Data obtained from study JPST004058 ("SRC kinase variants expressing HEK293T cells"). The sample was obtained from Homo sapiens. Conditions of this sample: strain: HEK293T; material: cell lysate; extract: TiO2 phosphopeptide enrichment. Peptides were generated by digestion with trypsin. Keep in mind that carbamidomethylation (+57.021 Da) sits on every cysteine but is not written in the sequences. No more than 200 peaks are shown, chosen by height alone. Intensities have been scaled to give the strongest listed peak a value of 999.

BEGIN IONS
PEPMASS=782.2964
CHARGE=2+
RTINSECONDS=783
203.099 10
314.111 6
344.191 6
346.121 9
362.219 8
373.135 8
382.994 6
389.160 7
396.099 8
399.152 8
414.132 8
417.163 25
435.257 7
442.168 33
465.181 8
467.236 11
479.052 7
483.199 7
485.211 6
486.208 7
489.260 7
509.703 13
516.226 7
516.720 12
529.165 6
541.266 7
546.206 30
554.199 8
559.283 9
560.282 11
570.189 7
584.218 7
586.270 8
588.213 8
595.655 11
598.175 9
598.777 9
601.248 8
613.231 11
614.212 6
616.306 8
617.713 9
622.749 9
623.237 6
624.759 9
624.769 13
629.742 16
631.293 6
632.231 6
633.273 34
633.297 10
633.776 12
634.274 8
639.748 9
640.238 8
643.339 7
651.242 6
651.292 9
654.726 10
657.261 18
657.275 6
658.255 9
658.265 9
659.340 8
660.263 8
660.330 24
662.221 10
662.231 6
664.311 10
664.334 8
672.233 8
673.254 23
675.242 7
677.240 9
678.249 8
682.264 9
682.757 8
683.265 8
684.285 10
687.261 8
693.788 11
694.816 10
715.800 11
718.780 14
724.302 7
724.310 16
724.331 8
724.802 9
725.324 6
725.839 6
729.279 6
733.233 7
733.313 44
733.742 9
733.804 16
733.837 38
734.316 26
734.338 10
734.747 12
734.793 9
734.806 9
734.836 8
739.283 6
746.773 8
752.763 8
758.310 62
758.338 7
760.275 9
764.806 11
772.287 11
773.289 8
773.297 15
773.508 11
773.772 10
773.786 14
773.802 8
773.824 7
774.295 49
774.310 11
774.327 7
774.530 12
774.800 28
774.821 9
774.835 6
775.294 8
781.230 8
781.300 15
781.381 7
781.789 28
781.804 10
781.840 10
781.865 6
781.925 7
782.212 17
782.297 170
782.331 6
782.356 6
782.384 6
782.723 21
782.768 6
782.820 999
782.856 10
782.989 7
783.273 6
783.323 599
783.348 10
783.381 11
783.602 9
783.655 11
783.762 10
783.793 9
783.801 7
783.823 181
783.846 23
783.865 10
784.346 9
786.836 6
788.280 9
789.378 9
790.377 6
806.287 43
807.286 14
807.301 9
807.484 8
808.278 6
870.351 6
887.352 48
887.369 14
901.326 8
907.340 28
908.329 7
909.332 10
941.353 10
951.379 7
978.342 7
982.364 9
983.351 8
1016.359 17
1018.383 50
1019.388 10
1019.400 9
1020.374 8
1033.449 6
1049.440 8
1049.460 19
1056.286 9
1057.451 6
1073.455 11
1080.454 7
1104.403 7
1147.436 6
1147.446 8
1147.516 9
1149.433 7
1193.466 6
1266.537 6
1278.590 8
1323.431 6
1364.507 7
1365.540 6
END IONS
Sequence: AESEEMETSQAGS[Phospho]K
Match confidence: 99%
PTMs: phosphorylation on S13; Formula: C57H95N16O31PS; Error: -1.6 ppm; Cleavages seen: 10 of 13; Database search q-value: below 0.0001; Protein's organism: Homo sapiens
Interpreted peaks:
782.297	parent²⁺
758.310	y7
1018.383	y9
887.352	y8
733.313	parent-H3PO4²⁺
806.287	b7
633.273	y12-H3PO4²⁺
442.168	y4
546.206	b5
907.340	b8
417.163	b4
660.330	y7-H3PO4
673.254	y12-H2O²⁺
1049.460	y10-H3PO4
657.261	y6
629.742	y11-H2O²⁺
773.297	parent-H2O²⁺
807.286	b7 13C
773.786	parent-NH3²⁺
509.703	y9²⁺
633.776	y12-H3PO4²⁺ 13C
1019.388	y9 13C
658.265	y6 13C
682.264	y12²⁺
789.378	y8-H3PO4
788.280	b7-H2O
677.240	b6
559.283	y6-H3PO4
399.152	b4-H2O
640.238	y6-NH3
746.773	y13²⁺
634.274	y12-H3PO4²⁺ 13C2
1147.446	y10
678.249	b6 13C
1104.403	b10-H2O
314.111	y2
1193.466	b11
790.377	y8-H3PO4 13C
344.191	y4-H3PO4